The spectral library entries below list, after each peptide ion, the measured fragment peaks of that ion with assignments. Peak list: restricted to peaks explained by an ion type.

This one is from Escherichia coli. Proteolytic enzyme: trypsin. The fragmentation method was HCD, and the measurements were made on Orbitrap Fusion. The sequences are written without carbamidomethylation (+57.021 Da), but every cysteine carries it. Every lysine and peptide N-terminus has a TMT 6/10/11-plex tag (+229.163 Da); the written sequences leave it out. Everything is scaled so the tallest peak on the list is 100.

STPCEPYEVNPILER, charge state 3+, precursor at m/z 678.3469
136.075 9 imm(Y)
158.092 3 y1-NH3
175.119 25 y1
183.149 6 PI-CO internal
211.144 5 PI internal
214.118 3 VN internal
215.139 4 LE-CO internal
233.128 39 PY-CO internal
243.134 5 LE internal
258.090 4 PC internal
261.123 19 PY internal
265.118 2 YE-CO internal
287.135 3 y2-NH3
290.080 2 CE internal
293.113 7 YE internal
304.161 5 y2
314.195 6 y5^2
324.228 4 PIL internal
325.187 5 NPI internal
387.133 5 PCE internal
390.166 25 EPY internal
400.219 6 y3-NH3
417.246 12 y3
489.234 3 PYEV internal
530.329 7 y4
603.277 2 PYEVN internal
610.355 7 y5-NH3
627.382 56 y5
675.339 32 b4
724.398 6 y6-NH3
741.425 44 y6
804.381 100 b5
840.493 39 y7
951.524 7 y8-H2O
969.535 38 y8
1036.501 3 a7
1064.496 6 b7
1132.597 23 y9
1165.546 2 a8
1193.539 10 b8
1229.651 34 y10
Certainty: 99%

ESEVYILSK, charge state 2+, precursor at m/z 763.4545
136.075 10 imm(Y)
229.118 9 EV internal
331.224 24 a1
359.219 51 b1
376.281 55 y1
446.251 12 b2
463.314 67 y2
547.298 23 a3
575.293 89 b3
576.398 75 y3
646.367 14 a4
674.362 80 b4
689.482 43 y4
754.448 30 precursor-H2O^2
809.429 13 a5
837.425 100 b5
852.546 57 y5
922.516 8 a6
950.509 84 b6
951.613 26 y6
1063.593 41 b7
1080.659 9 y7
1150.623 15 b8
1167.687 34 y8
Certainty: 99%

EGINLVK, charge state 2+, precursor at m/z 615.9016
331.224 27 a1
359.219 52 b1
376.282 100 y1
416.240 40 b2
475.350 40 y2
501.329 27 a3
529.324 44 b3
588.433 24 y3
606.895 23 precursor-H2O^2
607.387 56 precursor-NH3^2
643.367 65 b4
685.450 7 y4-NH3
702.476 54 y4
728.455 19 a5
756.450 68 b5
815.559 9 y5
827.526 5 a6
855.518 56 b6
872.581 49 y6
Certainty: 99%